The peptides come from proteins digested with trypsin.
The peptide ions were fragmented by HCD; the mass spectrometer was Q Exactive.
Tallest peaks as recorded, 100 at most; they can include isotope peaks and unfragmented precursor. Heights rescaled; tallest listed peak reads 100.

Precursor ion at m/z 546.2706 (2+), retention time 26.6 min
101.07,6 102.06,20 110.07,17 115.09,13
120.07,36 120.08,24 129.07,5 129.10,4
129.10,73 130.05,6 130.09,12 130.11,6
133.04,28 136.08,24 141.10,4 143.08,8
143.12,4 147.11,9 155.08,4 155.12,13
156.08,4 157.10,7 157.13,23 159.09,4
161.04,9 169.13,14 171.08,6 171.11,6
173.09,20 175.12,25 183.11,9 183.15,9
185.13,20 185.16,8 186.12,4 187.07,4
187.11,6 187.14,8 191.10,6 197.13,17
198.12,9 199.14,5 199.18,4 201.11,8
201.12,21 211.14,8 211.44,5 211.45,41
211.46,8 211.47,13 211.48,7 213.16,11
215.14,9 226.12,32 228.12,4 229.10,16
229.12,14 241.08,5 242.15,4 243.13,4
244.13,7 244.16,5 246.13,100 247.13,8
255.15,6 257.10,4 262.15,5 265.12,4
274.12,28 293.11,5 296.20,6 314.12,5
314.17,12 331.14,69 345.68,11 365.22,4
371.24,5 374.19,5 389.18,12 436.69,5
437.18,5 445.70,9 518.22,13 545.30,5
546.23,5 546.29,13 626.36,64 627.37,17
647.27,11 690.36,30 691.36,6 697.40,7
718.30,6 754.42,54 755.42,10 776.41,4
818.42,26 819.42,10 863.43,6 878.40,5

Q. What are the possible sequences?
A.
1. C(cam)LGAPLAM(ox)SR, probability 0.95

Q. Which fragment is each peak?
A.
- y1+, 175.12
- y2+, 262.15
- y6+, 690.36
- y6++, 345.68
- y8+, 818.42
- b2+, 274.12
- b3+, 331.14
- y6-CH4SO+, 626.36
- y7-CH4SO+, 697.40
- y8-CH4SO+, 754.42
- a1+, 133.04
- a2+, 246.13
- GAP internal, 226.12
- LGA internal, 242.15
- a2+ iso1, 247.13
- y6-CH4SO+ iso1, 627.37
- y6+ iso1, 691.36
- y8-CH4SO+ iso1, 755.42
- y8+ iso1, 819.42

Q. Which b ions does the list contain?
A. b2 and b3.

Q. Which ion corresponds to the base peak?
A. m/z 246.13 represents a2+, namely the first 2 residues (CL), charge 1+, minus CO.

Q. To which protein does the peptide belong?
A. VWFC domain-containing protein (BOX15_Mlig025292g3, A0A267DTH6), residues 136 to 145.

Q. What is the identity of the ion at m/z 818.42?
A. The annotation at m/z 818.42 is y8+, which stands for the last 8 residues (GAPLAMSR), charge 1+.